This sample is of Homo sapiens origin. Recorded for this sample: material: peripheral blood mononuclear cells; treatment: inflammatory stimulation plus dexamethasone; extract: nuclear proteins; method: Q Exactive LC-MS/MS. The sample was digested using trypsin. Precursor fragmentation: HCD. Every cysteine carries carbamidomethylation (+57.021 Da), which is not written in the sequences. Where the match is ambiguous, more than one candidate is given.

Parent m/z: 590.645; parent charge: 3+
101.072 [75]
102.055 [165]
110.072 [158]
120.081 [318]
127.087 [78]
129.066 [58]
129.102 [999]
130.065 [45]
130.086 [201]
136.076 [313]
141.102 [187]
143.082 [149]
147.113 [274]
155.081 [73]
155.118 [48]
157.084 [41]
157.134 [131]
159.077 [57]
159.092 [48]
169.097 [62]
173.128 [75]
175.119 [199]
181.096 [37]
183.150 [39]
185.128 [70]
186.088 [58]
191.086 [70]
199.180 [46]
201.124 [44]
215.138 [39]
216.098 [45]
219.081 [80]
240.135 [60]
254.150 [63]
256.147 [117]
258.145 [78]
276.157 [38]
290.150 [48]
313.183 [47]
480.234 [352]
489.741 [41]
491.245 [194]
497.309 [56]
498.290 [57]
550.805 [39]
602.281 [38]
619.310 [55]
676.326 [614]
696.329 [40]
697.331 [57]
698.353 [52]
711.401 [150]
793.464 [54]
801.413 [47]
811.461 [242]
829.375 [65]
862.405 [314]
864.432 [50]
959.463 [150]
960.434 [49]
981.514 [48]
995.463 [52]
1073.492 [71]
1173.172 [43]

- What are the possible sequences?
  1. APSKLTVGGPWGQSQEK, 0.99

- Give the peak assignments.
  Q immonium 101.072 | E immonium 102.055 | GP-28 internal 127.087 | y1-18 129.102 | y1-17 130.086 | a2 141.102 | y1 147.113 | GP internal 155.081 | W immonium 159.092 | b2 169.097 | TV-28 internal 173.128 | GQ internal 186.088 | TV internal 201.124 | LT internal 215.138 | QS internal 216.098 | y2-18 258.145 | y2 276.157 | y8(2+) 480.234 | y4 491.245 | b5 497.309 | y5-17 602.281 | y5 619.310 | y6 676.326 | b9-18 793.464 | y15(2+) 801.413 | b9 811.461 | y7 862.405 | y8 959.463 | y10 1073.492

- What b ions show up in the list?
  b2, b5 and b9.

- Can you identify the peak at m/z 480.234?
  m/z 480.234 represents y8(2+), namely the last 8 residues (PWGQSQEK), charge 2+.